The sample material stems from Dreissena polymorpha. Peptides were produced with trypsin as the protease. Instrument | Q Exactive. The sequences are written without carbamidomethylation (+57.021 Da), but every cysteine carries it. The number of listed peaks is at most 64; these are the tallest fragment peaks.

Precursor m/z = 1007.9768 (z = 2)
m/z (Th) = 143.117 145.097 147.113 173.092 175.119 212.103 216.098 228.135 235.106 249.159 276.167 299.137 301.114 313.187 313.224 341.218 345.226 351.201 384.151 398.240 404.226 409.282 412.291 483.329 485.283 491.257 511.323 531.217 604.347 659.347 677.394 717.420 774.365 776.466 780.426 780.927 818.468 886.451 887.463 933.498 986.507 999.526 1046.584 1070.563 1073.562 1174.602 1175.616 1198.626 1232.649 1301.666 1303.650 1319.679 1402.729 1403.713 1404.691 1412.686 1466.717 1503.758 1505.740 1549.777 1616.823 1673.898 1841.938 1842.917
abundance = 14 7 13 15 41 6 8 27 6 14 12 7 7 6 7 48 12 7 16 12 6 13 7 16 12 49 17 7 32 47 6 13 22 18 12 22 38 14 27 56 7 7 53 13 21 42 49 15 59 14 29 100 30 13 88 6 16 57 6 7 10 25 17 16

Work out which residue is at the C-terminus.
Arginine, written R.

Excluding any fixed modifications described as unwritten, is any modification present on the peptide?
Yes, oxidation on M7.

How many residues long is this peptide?
Number of residues: 19.

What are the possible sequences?
TAGGDFM[+15.9949]SGELDTLLSQTR
Est. probability: 99%

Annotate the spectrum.
145.097 [a2], 173.092 [b2], 175.119 [y1], 212.103 [b3-18], 216.098 [int(SQ)], 276.167 [y2], 301.114 [int(AGGD)], 384.151 [b5-18], 404.226 [y3], 491.257 [y4], 531.217 [b6-18], 604.347 [y5], 717.420 [y6], 818.468 [y7], 933.498 [y8], 1046.584 [y9], 1175.616 [y10], 1232.649 [y11], 1301.666 [y12-18], 1319.679 [y12], 1466.717 [y13], 1549.777 [y14-64]